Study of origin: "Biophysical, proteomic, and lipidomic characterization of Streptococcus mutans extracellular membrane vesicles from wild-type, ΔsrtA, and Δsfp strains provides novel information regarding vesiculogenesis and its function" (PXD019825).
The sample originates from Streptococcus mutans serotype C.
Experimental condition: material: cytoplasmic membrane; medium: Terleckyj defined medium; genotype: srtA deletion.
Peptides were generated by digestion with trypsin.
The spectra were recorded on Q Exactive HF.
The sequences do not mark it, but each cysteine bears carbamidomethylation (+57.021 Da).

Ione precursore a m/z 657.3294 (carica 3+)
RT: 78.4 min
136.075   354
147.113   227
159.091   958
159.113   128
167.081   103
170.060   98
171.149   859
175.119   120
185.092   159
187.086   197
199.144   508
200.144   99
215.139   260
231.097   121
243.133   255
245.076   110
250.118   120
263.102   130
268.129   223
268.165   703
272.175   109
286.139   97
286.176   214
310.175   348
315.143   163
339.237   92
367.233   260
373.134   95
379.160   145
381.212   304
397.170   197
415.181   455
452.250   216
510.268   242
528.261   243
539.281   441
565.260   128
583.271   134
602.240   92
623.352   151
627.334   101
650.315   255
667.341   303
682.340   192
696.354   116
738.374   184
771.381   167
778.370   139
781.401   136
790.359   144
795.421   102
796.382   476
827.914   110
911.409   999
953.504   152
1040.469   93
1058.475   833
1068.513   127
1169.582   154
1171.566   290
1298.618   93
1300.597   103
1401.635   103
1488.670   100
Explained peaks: 136.075 (Imm-Y); 147.113 (y1); 167.081 (int. PS-H2O); 171.149 (a2); 185.092 (int. PS); 199.144 (b2); 215.139 (int. EL-CO); 231.097 (int. TE); 243.133 (int. EL); 245.076 (int. DE); 263.102 (int. FD); 268.129 (int. PST-H2O); 268.165 (b3-H2O); 286.139 (int. PST); 286.176 (b3); 310.175 (y2); 367.233 (b4-H2O); 373.134 (int. DEQ); 381.212 (y3); 415.181 (int. PSTE); 452.250 (y4); 539.281 (y5); 650.315 (y6-NH3); 667.341 (y6); 778.370 (y7-H2O); 781.401 (b8-H2O); 796.382 (y7); 911.409 (y8); 1040.469 (y9-H2O); 1058.475 (y9); 1171.566 (y10); 1300.597 (y11); 1488.670 (y13)
Suggested sequence: VVSVPSTELFDEQSAAYK
Assignment confidence: near certain, 99%
Alternatives: none found
Modified residues: none | Precursor mass error: -0.8 ppm | Bond coverage: 14 of 17 | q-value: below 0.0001
Probably mixed in: GAWLELETDSKDIAYTR (3+), giving 175.119 (y1); 315.143 (b3); 510.268 (y4); 623.352 (y5); 738.374 (y6); 953.504 (y8); 1169.582 (y10); 1298.618 (y11)